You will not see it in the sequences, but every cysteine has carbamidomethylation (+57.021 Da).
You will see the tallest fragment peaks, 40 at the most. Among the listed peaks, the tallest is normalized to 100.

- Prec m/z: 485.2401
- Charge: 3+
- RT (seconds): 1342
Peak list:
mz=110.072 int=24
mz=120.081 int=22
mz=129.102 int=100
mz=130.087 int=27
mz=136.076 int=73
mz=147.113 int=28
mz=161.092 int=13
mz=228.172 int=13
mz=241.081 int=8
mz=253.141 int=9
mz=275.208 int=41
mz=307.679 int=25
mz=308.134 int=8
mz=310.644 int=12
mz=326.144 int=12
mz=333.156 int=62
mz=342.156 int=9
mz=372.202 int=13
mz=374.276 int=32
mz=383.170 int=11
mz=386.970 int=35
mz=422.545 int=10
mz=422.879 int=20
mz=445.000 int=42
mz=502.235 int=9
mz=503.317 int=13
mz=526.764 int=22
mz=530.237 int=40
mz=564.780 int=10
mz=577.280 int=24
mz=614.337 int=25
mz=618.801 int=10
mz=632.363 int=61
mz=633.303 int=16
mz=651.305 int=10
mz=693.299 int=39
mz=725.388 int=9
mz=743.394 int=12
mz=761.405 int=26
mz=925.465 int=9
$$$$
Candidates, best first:
* TSHGFYEEEVKK (prob. 0.99)
Modified residues: none
Calculated mass: 1452.6885 Da
Protein: Ethylmalonyl-CoA decarboxylase (ECHDC1, Q9NTX5)
Residues: 34-45
Organism: Homo sapiens
Measured neutral mass: 1452.698 Da
Order taken from the database: T1-S2
Interpreted peaks: 147.113 -> y1, 275.208 -> y2, 374.276 -> y3, 503.317 -> y4, 632.363 -> y5, 761.405 -> y6, 564.780 -> y9++, 633.303 -> y10++, 422.545 -> y10+++, 326.144 -> b3, 383.170 -> b4, 530.237 -> b5, 693.299 -> b6, 129.102 -> y1-H2O, 130.087 -> y1-NH3, 307.679 -> y5-H2O++, 743.394 -> y6-H2O, 372.202 -> y6-H2O++, 308.134 -> b3-H2O, 161.092 -> a2, 228.172 -> internal VK, 342.156 -> internal HGF, 110.072 -> imm H, 120.081 -> imm F, 136.076 -> imm Y

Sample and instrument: Source species: Homo sapiens. These are HCD spectra.